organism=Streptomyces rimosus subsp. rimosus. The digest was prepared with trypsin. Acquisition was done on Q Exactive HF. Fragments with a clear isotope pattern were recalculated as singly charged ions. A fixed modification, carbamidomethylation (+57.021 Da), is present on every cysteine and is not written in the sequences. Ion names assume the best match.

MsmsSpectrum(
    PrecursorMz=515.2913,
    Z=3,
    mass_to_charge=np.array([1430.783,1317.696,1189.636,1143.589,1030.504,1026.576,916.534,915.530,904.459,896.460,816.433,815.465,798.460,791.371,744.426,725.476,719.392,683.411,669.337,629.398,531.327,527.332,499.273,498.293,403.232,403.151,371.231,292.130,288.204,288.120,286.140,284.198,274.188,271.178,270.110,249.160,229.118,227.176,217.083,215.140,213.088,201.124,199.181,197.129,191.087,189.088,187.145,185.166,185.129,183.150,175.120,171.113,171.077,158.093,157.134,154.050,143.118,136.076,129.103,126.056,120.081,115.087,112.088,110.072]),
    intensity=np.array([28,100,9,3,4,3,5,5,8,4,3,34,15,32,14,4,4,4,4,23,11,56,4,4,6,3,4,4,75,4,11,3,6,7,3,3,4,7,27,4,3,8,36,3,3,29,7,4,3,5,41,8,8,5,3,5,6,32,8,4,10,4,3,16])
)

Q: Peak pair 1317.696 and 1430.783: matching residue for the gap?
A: The distance between the peaks is 113.087, which fits the residue mass of leucine or isoleucine (L/I), 113.084.

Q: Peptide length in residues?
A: 14 residues in total.

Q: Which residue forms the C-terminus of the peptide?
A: It is arginine (R).

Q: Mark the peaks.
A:
y1 +R	175.120
y2 +L	288.204
y5 +PAA	527.332
y7 +RD	798.460
y9 +LD	1026.576
y10 +Y	1189.636
y12 +GA	1317.696
y13 +L	1430.783
b2 +LL	227.176
b3 +G	284.198
y1-17	158.093
y2-17	271.178
y8-17	896.460
a2	199.181
internal-LG-28	143.118
internal-AL-28	157.134
internal-LG	171.113
internal-AL	185.129
internal-LD-28	201.124
internal-DP	213.088
internal-LD	229.118
internal-GAY	292.130
Imm-R-17	112.088
Imm-Y	136.076

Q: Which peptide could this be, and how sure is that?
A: {"LLGAYLDRDPAALR": "99%"}

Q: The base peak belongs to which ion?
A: The signal at m/z 1317.696 corresponds to y12, namely the last 12 residues (GAYLDRDPAALR), charge 1+.

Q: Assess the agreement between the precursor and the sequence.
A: Calculated m/z: 515.2912; error: +0.2 ppm.

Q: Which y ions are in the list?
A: y1, y2, y5, y7, y9, y10, y12 and y13.

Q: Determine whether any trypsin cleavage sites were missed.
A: 1, after R8.